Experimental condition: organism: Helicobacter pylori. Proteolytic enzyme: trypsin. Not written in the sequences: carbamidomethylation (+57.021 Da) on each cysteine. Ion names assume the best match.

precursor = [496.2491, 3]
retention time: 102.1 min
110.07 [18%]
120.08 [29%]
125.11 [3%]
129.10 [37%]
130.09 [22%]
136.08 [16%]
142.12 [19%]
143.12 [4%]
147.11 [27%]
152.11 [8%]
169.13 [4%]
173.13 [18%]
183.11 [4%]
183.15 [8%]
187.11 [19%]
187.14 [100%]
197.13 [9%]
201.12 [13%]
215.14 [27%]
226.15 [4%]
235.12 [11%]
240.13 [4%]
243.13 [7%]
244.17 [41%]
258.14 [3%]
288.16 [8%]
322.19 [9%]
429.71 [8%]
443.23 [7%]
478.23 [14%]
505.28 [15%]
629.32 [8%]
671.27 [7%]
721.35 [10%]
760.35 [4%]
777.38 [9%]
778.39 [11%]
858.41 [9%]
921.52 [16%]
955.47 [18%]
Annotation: 147.11 y1, 505.28 y4, 721.35 y6, 858.41 y7, 429.71 y7²⁺, 955.47 y8, 478.23 y8²⁺, 215.14 b2, 629.32 b6, 129.10 y1-H2O, 130.09 y1-NH3, 197.13 b2-H2O, 187.14 a2, 173.13 int(TV-CO), 183.11 int(TV-H2O), 187.11 int(VS), 201.12 int(TV), 235.12 int(PH), 288.16 int(TVS), 110.07 imm. H, 120.08 imm. F
Leading candidate: LTVSMPHSEPNFK (0.98)
Modifications: none
Calculated mass: 1485.7286 Da
Explained intensity: 70%
Cleavages seen: 6 of 12
Protein: Urease accessory protein UreE (ureE, Q09064)
Location: 146-158
Taxon: Helicobacter pylori
Neutral mass: 1485.725 Da
Order not shown by the fragments: L1-T2, V3-M5, S8-E9, P10-F12